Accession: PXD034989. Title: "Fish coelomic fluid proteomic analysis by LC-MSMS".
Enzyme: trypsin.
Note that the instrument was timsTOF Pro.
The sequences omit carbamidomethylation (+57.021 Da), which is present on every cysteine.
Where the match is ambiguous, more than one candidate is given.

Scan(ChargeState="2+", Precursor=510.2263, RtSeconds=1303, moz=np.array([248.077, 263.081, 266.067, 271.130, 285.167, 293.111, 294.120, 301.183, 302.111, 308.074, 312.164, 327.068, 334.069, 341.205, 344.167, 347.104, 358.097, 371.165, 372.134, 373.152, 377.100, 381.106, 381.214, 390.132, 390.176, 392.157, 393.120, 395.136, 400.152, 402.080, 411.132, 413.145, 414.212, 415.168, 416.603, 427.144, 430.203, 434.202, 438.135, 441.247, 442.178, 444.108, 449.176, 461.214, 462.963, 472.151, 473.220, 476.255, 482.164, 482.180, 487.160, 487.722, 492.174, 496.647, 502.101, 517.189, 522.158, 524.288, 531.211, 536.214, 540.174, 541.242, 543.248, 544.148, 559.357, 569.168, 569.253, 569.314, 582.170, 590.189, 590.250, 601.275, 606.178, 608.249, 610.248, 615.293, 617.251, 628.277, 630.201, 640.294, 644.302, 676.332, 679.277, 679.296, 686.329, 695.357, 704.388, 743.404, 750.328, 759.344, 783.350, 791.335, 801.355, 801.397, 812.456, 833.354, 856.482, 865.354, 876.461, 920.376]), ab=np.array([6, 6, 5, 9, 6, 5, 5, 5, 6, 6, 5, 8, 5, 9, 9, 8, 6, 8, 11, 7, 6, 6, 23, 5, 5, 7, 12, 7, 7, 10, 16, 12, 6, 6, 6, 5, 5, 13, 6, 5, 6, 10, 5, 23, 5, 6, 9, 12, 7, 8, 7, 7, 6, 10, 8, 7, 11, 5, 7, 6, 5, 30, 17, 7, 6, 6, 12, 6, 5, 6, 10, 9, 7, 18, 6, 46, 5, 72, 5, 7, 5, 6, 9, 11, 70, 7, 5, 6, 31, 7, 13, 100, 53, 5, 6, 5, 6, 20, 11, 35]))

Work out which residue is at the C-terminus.
Lysine [K].

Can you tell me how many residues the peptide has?
8 amino acid residues.

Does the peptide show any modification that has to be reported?
No, nothing to report.

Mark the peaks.
y3+	381.214
y4+	541.242
y4++	271.130
y5+	628.277
y6+	791.335
y7+	920.376
internal YSC-H2O	393.120
internal SCF	395.136
internal YSC	411.132
internal EYSC	540.174

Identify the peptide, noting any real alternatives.
VEYSCFSK
Confidence: very high, 99%

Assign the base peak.
m/z: 791.335 | Ion: y6+ | Description: the last 6 residues (YSCFSK), charge 1+

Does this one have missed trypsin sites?
None present.

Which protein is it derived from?
Complement factor H-like isoform X1 (LOC113064969, A0A6P6M5B8, Carassius auratus), residues 1216 to 1223 (other genes whose proteins hold it: 2).